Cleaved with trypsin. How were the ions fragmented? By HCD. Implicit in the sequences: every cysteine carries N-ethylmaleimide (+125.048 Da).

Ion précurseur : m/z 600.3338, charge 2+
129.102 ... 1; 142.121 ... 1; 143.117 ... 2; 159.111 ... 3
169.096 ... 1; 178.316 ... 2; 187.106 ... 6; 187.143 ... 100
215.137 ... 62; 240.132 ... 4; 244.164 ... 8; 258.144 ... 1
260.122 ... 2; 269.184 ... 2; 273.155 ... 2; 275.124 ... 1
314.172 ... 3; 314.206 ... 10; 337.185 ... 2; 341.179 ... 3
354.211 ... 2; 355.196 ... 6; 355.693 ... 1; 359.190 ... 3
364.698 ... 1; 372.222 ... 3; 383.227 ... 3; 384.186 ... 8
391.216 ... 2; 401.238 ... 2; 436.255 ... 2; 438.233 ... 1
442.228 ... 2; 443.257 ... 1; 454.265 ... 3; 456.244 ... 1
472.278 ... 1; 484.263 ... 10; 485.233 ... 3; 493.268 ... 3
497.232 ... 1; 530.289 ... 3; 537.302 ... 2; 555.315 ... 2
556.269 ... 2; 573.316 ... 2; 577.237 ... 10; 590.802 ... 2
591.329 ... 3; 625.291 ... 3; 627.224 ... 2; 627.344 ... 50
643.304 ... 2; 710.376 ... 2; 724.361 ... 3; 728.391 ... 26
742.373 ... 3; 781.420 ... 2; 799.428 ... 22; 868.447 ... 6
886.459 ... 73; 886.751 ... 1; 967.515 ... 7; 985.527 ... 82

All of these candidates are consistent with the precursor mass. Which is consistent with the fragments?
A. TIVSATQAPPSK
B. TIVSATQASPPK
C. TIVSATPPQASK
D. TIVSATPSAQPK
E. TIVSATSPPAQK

Pick D, TIVSATPSAQPK.

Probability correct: 0.99
Identified fragments: 129.102 = y(1)-H2O+, 159.111 = VS-CO internal, 169.096 = VS-H2O internal, 187.106 = VS internal, 187.143 = a(2)+, 215.137 = b(2)+, 240.132 = VSA-H2O internal, 244.164 = y(2)+, 258.144 = VSA internal, 260.122 = SAT internal, 314.172 = y(6)++, 314.206 = b(3)+, 354.211 = y(3)-H2O+, 355.196 = y(3)-NH3+, 355.693 = y(7)-H2O++, 359.190 = VSAT internal, 364.698 = y(7)++, 372.222 = y(3)+, 383.227 = b(4)-H2O+, 384.186 = PSAQ internal, 391.216 = y(8)-H2O++, 401.238 = b(4)+, 443.257 = y(4)+, 454.265 = b(5)-H2O+, 472.278 = b(5)+, 484.263 = y(10)-H2O++, 493.268 = y(10)++, 530.289 = y(5)+, 555.315 = b(6)-H2O+, 573.316 = b(6)+, 591.329 = parent-H2O++, 627.344 = y(6)+, 710.376 = y(7)-H2O+, 728.391 = y(7)+, 781.420 = y(8)-H2O+, 799.428 = y(8)+, 868.447 = y(9)-H2O+, 886.459 = y(9)+, 967.515 = y(10)-H2O+, 985.527 = y(10)+